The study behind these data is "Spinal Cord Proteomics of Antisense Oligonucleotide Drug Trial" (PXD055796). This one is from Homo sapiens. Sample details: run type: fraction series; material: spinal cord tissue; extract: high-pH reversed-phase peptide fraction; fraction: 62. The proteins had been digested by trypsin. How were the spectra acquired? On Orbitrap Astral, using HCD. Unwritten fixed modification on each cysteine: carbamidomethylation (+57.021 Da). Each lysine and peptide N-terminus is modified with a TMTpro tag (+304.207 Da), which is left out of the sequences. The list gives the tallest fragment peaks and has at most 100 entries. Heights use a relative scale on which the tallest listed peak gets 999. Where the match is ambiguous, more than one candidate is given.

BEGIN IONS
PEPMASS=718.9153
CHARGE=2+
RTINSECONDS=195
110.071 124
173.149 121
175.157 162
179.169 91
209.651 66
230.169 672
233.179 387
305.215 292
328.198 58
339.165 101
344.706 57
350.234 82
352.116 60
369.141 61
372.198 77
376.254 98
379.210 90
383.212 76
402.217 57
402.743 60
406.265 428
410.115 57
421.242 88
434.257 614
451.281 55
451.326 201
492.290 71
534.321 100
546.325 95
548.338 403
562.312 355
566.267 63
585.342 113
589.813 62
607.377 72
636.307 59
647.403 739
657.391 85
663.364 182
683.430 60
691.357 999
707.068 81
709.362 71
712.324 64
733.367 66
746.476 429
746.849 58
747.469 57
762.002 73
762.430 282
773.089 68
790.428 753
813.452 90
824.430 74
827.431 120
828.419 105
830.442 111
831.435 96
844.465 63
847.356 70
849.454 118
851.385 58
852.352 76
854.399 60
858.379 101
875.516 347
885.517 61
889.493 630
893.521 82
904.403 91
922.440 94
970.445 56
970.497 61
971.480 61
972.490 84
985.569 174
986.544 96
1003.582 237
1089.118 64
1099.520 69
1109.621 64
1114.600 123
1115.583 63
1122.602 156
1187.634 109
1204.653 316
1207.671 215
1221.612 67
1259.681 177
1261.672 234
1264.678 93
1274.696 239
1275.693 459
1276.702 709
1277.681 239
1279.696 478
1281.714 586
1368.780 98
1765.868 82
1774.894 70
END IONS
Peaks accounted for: y1+ (451.326), y2+ (548.338), y3+ (647.403), y4+ (746.476), y5+ (875.516), y6+ (1003.582), b1+ (434.257), b2+ (562.312), b3+ (691.357), b4+ (790.428), b5+ (889.493), y6-H2O+ (985.569), y6-NH3+ (986.544), a1+ (406.265), a2+ (534.321), a3+ (663.364), a4+ (762.430), intact tag (305.215)
Peptide matches:
1. EQEVVD[-18.0106]K (high)
Modified residues: dehydration on D6; Formula: C51[13C]14H107N11[15N]4O20; Intensity explained: 41%; Backbone bonds with an ion: 6 of 6; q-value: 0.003; Source protein: Protein S100-B (S100B, P04271); Location: 50-56; Residues whose order the peaks leave open: none